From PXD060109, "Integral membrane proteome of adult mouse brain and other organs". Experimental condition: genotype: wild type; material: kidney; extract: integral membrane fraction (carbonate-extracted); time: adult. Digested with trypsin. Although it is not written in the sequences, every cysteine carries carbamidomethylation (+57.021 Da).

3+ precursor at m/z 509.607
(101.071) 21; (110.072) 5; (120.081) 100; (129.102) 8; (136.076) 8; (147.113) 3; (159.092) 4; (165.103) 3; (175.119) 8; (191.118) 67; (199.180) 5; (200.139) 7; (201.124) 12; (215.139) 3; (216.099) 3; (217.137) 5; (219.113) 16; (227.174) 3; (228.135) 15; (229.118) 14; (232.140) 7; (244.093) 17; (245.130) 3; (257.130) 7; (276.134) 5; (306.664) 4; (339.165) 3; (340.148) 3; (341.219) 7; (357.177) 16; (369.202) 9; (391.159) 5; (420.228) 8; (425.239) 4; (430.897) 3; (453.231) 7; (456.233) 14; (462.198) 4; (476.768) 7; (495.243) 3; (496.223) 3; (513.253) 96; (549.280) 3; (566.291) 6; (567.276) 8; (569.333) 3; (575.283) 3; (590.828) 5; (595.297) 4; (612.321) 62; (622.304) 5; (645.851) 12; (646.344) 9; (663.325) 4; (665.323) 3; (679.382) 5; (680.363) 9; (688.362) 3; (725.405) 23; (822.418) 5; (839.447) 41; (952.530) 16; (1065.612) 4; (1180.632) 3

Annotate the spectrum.
175.12: y1 +R
232.14: y2 +G
369.20: y3 +H
456.23: y4 +S
513.25: y5 +G
257.13: y5^2
612.32: y6 +V
306.66: y6^2
725.41: y7 +L
839.45: y8 +N
420.23: y8^2
952.53: y9 +L
476.77: y9^2
1065.61: y10 +L
1180.63: y11 +D
590.83: y11^2
219.11: b2 +AF
462.20: b4 +QD
575.28: b5 +L
688.36: b6 +L
495.24: y5-H2O
496.22: y5-NH3
595.30: y6-NH3
822.42: y8-NH3
645.85: y12-H2O^2
646.34: y12-NH3^2
191.12: a2
199.18: internal LL-CO
200.14: internal LN-CO
201.12: internal DL-CO
216.10: internal QD-CO
227.17: internal LL
228.14: internal LN
229.12: internal DL
244.09: internal QD
276.13: internal FQ
341.22: internal LLN
357.18: internal QDL
391.16: internal FQD
101.07: imm(Q)
110.07: imm(H)
120.08: imm(F)

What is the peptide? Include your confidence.
AFQDLLNLVGSHGR
Certainty: confident

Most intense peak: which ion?
m/z 120.081 is labelled imm(F), which refers to the immonium ion of phenylalanine.